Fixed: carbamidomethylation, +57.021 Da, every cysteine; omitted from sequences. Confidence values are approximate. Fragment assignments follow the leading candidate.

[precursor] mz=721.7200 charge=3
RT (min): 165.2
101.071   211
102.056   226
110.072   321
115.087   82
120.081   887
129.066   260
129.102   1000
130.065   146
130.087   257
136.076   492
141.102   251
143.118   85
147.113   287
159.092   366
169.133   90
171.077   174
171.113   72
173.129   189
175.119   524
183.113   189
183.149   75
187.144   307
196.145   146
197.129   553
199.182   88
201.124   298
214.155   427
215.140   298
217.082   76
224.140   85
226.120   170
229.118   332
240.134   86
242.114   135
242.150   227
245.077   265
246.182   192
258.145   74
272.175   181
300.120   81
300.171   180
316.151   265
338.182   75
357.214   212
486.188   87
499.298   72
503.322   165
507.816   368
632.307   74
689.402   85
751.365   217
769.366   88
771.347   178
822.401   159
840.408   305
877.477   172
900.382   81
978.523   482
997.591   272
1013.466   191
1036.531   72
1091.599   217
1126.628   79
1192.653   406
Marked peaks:
* 147.113 = y1
* 246.182 = y2
* 503.322 = y4
* 689.402 = y5
* 877.477 = y7
* 978.523 = y8
* 1091.599 = y9
* 1192.653 = y10
* 242.150 = b2
* 129.102 = y1-H2O
* 130.087 = y1-NH3
* 357.214 = y3-H2O
* 224.140 = b2-H2O
* 769.366 = b7-H2O
* 840.408 = b8-H2O
* 101.071 = a1
* 214.155 = a2
* 102.056 = immonium E
* 159.092 = immonium W
Peptide: QLLDETSAITLTSTWKEVK
Certainty: almost certain, 99%
Modified residues: none; Chemical formula: C96H159N23O33; Calculated monoisotopic mass: 2162.1471 Da; Intensity explained: 37%; Bond coverage: 9 of 18; Source protein: Transcription elongation regulator 1 (TCERG1, O14776); Measured neutral mass: 2162.138 Da

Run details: Taxonomy: Homo sapiens. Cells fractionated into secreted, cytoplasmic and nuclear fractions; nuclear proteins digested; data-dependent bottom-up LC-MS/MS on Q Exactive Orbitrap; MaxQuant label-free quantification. Conditions of this sample: material: primary fibroblasts; treatment: untreated control; extract: nuclear protein fraction; method: LC-MS/MS Q Exactive, data-dependent, label-free. Proteolysis: trypsin. The method of fragmentation was HCD.